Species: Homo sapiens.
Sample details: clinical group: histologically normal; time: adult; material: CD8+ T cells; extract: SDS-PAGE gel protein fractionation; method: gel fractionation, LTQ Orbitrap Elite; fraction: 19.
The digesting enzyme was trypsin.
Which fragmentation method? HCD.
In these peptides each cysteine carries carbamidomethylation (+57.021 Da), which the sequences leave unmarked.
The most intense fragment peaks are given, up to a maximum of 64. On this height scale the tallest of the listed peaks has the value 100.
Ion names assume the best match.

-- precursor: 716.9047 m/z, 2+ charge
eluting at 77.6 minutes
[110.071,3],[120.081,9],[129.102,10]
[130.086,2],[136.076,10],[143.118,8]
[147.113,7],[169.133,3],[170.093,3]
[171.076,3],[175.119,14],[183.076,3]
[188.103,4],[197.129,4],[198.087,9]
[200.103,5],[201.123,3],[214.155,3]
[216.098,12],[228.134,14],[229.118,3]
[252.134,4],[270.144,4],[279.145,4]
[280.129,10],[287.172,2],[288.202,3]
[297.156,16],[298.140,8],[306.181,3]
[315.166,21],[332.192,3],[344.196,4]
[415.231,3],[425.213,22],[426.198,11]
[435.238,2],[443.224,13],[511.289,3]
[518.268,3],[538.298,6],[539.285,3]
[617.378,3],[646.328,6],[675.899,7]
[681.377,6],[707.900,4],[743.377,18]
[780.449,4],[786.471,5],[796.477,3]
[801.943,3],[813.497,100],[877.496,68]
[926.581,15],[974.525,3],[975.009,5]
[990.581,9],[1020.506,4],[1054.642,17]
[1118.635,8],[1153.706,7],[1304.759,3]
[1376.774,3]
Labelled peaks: y1 +R 175.119, y2 +I 288.202, y3 +M(+15.99) 435.238, y5 +FV 681.377, y6 +V 780.449, y7 +P 877.496, y8 +I 990.581, y9 +Q 1118.635, b2 +QS 216.098, b3 +V 315.166, b4 +Q 443.224, y5-CH4SO 617.378, y7-CH4SO 813.497, y8-CH4SO 926.581, y9-CH4SO 1054.642, y10-CH4SO 1153.706, b2-H2O 198.087, b3-H2O 297.156, b3-NH3 298.140, b4-H2O 425.213, b4-NH3 426.198, b5-H2O 538.298, b5-NH3 539.285, a2 188.103, a3 287.172, a4 415.231, precursor-H2O 2+ 707.900, PV-CO internal 169.133, PV internal 197.129, VQ internal 228.134, PVF internal 344.196, Imm-F 120.081
Interpretation: QSVQIPVFVM(+15.99)IR, secure, 99%
Modified residues: oxidation on M10 | Protein: Copper homeostasis protein cutC homolog (CUTC, Q9NTM9) | Position in protein: 72-83 | Taxon: Homo sapiens | Stretches of unproven order: Q1-S2, F8-V9